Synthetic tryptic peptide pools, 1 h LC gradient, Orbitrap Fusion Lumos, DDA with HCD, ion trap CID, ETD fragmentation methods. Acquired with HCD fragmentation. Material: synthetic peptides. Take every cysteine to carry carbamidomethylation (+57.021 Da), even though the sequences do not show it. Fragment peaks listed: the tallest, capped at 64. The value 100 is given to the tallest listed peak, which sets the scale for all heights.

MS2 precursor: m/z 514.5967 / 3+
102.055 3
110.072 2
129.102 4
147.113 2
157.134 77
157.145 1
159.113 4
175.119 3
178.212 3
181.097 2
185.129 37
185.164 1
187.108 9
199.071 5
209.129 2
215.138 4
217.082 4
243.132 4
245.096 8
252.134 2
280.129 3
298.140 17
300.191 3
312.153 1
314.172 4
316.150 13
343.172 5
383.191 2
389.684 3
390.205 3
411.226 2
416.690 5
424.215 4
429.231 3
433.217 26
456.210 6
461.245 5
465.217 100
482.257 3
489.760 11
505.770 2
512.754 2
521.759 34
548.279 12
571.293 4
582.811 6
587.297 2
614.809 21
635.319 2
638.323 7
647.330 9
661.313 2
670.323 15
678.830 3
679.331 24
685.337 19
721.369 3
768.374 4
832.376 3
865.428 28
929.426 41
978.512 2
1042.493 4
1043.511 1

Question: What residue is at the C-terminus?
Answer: That is arginine (R).

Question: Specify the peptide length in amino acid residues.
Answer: Residue count: 14.

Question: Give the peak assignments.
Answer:
y1 175.119
y4 461.245
y5 548.279
y6 685.337
y6 2+ 343.172
y7 832.376
y7 2+ 416.690
y8 929.426
y8 2+ 465.217
y9 2+ 521.759
y10 2+ 571.293
y11 2+ 614.809
y12 2+ 679.331
b2 185.129
b3 314.172
y7-CH4SO 768.374
y8-CH4SO 865.428
y8-CH4SO 2+ 433.217
y8-H2O 2+ 456.210
y9-CH4SO 978.512
y9-CH4SO 2+ 489.760
y9-H2O 2+ 512.754
y11-CH4SO 2+ 582.811
y12-CH4SO 2+ 647.330
y12-H2O 2+ 670.323
b4-H2O 383.191
b5-H2O 482.257
a2 157.134
internal SV-CO 159.113
internal SV 187.108
internal ES-H2O 199.071
internal LE-CO 215.138
internal ES 217.082
internal LE 243.132
internal PM[+15.9949] 245.096
internal ESV-H2O 298.140
internal SVL 300.191
internal ESV 316.150
internal LESV 429.231
immonium E 102.055
immonium H 110.072

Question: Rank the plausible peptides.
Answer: ALESVLPM[+15.9949]HSASQR (prob. 99%)

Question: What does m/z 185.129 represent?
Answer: m/z 185.129 is identified as b2, representing the first 2 residues (AL), charge 1+.

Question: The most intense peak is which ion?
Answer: That peak, m/z 465.217, is y8 2+: the last 8 residues (PMHSASQR), charge 2+.

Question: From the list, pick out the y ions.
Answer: y1, y4, y5, y6, y7, y8, y9, y10, y11 and y12.